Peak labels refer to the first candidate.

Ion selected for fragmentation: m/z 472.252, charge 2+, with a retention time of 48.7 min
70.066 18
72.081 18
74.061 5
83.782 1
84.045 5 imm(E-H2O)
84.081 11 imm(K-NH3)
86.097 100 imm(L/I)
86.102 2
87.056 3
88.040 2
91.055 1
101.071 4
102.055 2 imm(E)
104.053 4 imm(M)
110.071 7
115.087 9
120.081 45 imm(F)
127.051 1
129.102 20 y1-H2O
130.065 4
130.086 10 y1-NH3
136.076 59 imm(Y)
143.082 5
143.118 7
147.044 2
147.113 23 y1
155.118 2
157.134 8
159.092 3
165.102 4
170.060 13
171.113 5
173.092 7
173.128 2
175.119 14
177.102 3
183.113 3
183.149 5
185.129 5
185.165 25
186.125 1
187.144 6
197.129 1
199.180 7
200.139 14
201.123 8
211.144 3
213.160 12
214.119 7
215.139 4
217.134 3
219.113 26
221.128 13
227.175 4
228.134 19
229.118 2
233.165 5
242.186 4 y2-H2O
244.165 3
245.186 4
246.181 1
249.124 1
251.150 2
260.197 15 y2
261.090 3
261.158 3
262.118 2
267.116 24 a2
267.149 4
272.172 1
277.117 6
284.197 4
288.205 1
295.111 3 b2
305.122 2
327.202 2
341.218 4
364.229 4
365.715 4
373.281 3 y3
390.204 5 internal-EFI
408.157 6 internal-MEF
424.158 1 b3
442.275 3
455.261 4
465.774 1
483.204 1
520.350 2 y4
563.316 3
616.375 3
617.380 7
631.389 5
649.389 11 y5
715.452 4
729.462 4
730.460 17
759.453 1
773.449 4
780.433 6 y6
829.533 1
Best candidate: YMEFILK - secure
Modifications: none
Chemical formula: C46H70N8O11S
Monoisotopic mass: 942.4885 Da
Matched intensity: 45%
Cleavages seen: 6 of 6
Source protein: Maestro heat-like repeat-containing protein family member 1 (PSYICH_LOCUS10837, A0A9P0D491)
Residues: 444-450
Residues the ladder does not order: none

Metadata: The material is from Psylliodes chrysocephalus. Experimental condition: material: whole body, adult females (pool of 4). Proteolysis was carried out with trypsin. Acquired on Q Exactive with HCD.